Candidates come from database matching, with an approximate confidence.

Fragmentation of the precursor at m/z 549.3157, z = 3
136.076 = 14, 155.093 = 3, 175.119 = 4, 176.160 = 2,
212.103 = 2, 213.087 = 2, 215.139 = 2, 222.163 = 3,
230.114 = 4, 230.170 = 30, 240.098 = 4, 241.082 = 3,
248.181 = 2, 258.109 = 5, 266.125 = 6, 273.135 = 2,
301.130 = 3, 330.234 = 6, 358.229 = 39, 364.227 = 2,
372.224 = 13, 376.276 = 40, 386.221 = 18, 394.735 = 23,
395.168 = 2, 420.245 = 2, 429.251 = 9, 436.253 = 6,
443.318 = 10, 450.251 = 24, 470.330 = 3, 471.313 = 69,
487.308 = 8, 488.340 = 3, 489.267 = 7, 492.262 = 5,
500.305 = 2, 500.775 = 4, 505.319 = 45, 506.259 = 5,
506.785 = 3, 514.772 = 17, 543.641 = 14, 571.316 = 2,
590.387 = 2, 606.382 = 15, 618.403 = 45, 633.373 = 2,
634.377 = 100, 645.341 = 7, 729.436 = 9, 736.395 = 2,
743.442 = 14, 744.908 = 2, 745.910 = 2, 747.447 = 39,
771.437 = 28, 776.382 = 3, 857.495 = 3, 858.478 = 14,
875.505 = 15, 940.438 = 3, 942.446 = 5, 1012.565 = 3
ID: [+229.1629]-QIYHQELEK[+229.1629]
Match probability: 99%
Mods: a TMT 6/10/11-plex tag on the N-terminus and a TMT 6/10/11-plex tag on K9 | Elemental formula: C69[13C]8H122N16[15N]2O21 | Calculated monoisotopic mass: 1644.9241 Da | Precursor error: +0.7 ppm | Share of listed intensity explained: 85% | Source protein: Homeobox protein extradenticle (exd, P40427) | Protein positions: 164-172 | Taxon: Drosophila melanogaster | Neutral mass: 1644.925 Da | Residues whose order the peaks leave open: none
What each peak is: 376.276: y1, 505.319: y2, 618.403: y3, 747.447: y4, 875.505: y5, 1012.565: y6, 506.785: y6++, 358.229: b1, 471.313: b2, 634.377: b3, 771.437: b4, 386.221: b4++, 450.251: b5++, 514.772: b6++, 571.316: b7++, 487.308: y2-H2O, 729.436: y4-H2O, 857.495: y5-H2O, 858.478: y5-NH3, 429.251: y5-H2O++, 506.259: b6-NH3++, 330.234: a1, 443.318: a2, 606.382: a3, 743.442: a4, 543.641: p-NH3+++, 230.114: QE-CO internal, 240.098: QE-H2O internal, 258.109: QE internal, 266.125: HQ internal, 273.135: YH-CO internal, 301.130: YH internal, 395.168: HQE internal, 136.076: imm(Y), 230.170: whole tag

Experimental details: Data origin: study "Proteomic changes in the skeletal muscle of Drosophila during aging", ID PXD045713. Species of origin: Drosophila melanogaster. Proteolysis: trypsin. Which instrument and fragmentation? Orbitrap Fusion and HCD.